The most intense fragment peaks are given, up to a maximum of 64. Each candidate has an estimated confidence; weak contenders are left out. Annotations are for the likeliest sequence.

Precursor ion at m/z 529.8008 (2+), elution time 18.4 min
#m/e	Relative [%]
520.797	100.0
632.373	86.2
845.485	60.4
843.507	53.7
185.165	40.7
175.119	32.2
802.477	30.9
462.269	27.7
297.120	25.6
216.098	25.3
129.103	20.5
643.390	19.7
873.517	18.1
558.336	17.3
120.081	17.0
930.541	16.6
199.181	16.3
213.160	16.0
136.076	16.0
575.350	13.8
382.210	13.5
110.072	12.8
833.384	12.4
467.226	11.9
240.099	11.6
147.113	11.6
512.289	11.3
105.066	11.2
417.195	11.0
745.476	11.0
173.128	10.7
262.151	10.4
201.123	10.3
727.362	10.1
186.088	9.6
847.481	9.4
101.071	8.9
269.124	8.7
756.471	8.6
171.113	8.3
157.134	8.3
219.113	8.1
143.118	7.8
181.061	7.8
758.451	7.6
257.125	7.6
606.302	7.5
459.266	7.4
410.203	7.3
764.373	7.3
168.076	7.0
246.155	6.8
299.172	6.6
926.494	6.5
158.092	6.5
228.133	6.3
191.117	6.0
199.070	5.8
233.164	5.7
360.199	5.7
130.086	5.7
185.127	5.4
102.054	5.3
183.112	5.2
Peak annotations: 175.119 y1 +R, 262.151 y2 +S, 462.269 y4 +SI, 575.350 y5 +L, 632.373 y6 +G, 802.477 y8 +GL, 873.517 y9 +A, 930.541 y10 +G, 186.088 b2 +QG, 257.125 b3 +A, 168.076 b2-H2O, 240.099 b3-NH3, 297.120 b4-NH3, 410.203 b5-NH3, 467.226 b6-NH3, 101.071 a1, 158.092 a2, 520.797 parent-H2O^2+, 143.118 internal GL-CO, 171.113 internal GL, 173.128 internal LS-CO, 183.112 internal LS-H2O, 201.123 internal LS, 228.133 internal GLG, 299.172 internal GAGL
Peptide: QGAGLGLSISR
Conf.: high
PTMs: none; Chemical formula: C44H79N15O15; Theoretical neutral mass: 1057.5880 Da; Mass error: -0.9 ppm; Source protein: histidine kinase (VC_0622, Q9KUA1); Residues: 692-702; Observed mass: 1057.587 Da

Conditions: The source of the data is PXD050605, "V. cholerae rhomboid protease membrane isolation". Sample origin: Vibrio cholerae O1 biovar El Tor str. N16961. Sample details: strain: N16961; material: membrane fraction; fraction: gel band 10. Protease for the digest: trypsin. The instrument used was Orbitrap Fusion Lumos.